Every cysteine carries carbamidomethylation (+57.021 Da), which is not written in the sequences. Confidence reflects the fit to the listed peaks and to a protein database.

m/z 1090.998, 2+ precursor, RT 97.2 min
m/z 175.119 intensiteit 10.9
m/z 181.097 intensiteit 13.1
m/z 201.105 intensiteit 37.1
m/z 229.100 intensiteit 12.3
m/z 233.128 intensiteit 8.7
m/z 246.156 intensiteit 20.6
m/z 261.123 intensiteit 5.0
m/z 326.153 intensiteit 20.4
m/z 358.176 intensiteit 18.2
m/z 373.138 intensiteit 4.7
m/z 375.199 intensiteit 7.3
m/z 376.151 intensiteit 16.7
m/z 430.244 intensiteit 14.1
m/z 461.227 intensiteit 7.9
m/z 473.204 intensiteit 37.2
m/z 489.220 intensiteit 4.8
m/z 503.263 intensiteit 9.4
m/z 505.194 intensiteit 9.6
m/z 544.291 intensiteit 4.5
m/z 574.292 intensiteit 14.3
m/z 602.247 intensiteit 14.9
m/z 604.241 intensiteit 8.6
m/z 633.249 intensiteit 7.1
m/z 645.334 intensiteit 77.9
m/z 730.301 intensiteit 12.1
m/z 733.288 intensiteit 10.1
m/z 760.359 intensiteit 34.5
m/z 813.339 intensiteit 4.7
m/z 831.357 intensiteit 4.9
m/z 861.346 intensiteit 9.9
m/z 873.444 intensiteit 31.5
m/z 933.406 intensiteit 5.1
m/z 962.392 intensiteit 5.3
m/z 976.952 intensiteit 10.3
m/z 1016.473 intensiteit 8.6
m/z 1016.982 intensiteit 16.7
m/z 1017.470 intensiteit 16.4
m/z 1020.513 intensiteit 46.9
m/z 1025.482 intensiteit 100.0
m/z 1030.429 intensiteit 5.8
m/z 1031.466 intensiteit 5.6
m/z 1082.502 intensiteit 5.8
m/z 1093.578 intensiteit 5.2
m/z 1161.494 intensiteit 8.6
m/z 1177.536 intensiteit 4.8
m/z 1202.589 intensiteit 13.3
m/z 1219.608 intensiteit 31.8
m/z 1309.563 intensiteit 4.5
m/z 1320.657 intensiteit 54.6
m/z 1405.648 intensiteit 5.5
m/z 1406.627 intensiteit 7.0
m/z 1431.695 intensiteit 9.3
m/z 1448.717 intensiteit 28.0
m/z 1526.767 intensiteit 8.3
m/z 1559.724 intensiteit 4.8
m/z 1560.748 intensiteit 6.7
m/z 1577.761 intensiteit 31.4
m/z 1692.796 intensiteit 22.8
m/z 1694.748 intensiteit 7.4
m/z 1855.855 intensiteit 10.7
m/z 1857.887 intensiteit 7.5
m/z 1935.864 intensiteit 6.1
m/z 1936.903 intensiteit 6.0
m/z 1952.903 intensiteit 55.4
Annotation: y1 (175.119), a2 (201.105), b2 (229.100), internal PY-CO (233.128), y2 (246.156), internal PY (261.123), b3 (326.153), y3-NH3 (358.176), internal DEQ (373.138), y3 (375.199), internal PYD (376.151), internal PPYD (473.204), b4 (489.220), y4 (503.263), internal PYDE (505.194), y5 (574.292), internal PPYDE (602.247), b5 (604.241), internal PYDEQ (633.249), y6 (645.334), internal PPYDEQ (730.301), b6 (733.288), y7 (760.359), b7 (861.346), y8 (873.444), b8 (962.392), y17(2+) (976.952), y18-H2O(2+) (1016.473), y18-H2O(2+) 13C (1016.982), y9 (1020.513), y18(2+) (1025.482), b10 (1161.494), y11-NH3 (1202.589), y11 (1219.608), y12 (1320.657), y13-NH3 (1431.695), y13 (1448.717), y14-NH3 (1560.748), y14 (1577.761), y15 (1692.796), y16 (1855.855), b17 (1935.864), y17 (1952.903)
Candidate: MPPYDEQTQAFIDAAQEAR
How sure: 99%
Share of listed intensity explained: 86%
Cleavages seen: 17 of 18
Protein match: Glucosidase 2 subunit beta (PRKCSH, P14314)
Location: 356-374
Organism: Homo sapiens
Measured neutral mass: 2179.981 Da
Order not shown by the fragments: Q9-A10

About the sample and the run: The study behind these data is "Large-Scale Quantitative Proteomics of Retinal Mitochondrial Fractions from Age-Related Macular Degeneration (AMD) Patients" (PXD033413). Source organism: Homo sapiens. Peptides were generated by digestion with trypsin. Instrument of acquisition: Orbitrap Fusion Lumos.